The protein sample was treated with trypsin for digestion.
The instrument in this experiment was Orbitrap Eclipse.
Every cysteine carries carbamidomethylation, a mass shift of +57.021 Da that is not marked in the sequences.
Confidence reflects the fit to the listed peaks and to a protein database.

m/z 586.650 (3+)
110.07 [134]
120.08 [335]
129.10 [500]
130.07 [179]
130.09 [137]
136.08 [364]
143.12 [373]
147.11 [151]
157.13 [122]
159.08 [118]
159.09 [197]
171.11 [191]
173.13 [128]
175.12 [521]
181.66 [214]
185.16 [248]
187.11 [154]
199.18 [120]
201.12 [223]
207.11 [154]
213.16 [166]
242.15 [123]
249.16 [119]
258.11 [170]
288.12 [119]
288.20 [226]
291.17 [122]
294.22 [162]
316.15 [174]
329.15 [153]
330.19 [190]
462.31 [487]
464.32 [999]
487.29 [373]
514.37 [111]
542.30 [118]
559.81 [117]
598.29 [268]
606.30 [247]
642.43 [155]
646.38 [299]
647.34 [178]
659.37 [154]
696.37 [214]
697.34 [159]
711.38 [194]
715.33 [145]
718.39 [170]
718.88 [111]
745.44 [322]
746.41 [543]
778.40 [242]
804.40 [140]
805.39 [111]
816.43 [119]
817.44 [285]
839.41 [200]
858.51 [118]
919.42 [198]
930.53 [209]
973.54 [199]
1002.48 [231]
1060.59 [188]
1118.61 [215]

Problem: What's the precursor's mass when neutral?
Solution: From (m/z − 1.00728) × 3 we get 1756.928 Da.

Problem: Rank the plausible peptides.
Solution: AADAVSEALLASATPVSGK 0.99

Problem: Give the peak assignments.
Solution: 129.10 y1-H2O, 130.09 y1-NH3, 147.11 y1, 187.11 y2-NH3, 258.11 b3, 291.17 y3, 329.15 b4, 330.19 y7(2+), 487.29 y5, 659.37 y7, 715.33 b8, 746.41 y8, 817.44 y9, 930.53 y10

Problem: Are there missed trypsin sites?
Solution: There are none.

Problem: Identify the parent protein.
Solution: Chaperonin GroEL 1 (groEL1, P9WPE9), residues 122 to 140.